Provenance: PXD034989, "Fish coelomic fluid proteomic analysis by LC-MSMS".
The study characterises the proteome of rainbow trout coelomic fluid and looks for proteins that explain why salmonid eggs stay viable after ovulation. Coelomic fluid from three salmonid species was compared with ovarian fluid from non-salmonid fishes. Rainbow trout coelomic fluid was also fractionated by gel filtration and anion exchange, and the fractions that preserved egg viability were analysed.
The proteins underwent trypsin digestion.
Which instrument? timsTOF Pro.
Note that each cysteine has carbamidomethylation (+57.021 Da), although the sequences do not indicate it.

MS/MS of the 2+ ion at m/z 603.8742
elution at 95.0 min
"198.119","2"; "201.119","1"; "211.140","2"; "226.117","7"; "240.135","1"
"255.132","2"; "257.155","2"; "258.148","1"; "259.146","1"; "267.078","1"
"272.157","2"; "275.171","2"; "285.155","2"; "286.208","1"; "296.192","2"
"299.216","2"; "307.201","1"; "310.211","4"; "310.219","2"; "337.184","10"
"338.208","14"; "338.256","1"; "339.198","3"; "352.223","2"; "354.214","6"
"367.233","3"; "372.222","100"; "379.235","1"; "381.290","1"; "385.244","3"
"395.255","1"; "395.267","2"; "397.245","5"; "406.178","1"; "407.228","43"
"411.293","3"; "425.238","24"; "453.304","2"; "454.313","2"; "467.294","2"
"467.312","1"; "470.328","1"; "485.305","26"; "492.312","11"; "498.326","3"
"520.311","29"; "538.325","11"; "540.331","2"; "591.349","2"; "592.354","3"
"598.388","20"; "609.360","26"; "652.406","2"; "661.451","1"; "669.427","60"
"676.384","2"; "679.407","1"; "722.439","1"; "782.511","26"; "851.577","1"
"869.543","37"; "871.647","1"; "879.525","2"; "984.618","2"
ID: (pyro)-QLLSLALLPQK, 0.99
PTMs: cyclisation to pyroglutamate on the N-terminus; Formula: C57H99N13O15; Precursor mass error: -3.7 ppm; Bond coverage: 7 of 10; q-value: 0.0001; Stretches of unproven order: Q1-L3, Q10-K11
Matched peaks:
| m/z | ion |
|---|---|
| 226.117 | int(PQ) |
| 258.148 | y2-NH3 |
| 272.157 | int(SLA) |
| 275.171 | y2 |
| 310.211 | a3 |
| 338.208 | b3 |
| 354.214 | y3-H2O |
| 372.222 | y3 |
| 385.244 | int(LSLA) |
| 395.267 | int(ALLP) |
| 397.245 | a4 |
| 407.228 | b4-H2O |
| 411.293 | int(LALL) |
| 425.238 | b4 |
| 467.294 | y4-H2O |
| 485.305 | y4 |
| 520.311 | b5-H2O |
| 538.325 | b5 |
| 591.349 | b6-H2O |
| 598.388 | y5 |
| 609.360 | b6 |
| 652.406 | y6-NH3 |
| 669.427 | y6 |
| 722.439 | b7 |
| 782.511 | y7 |
| 869.543 | y8 |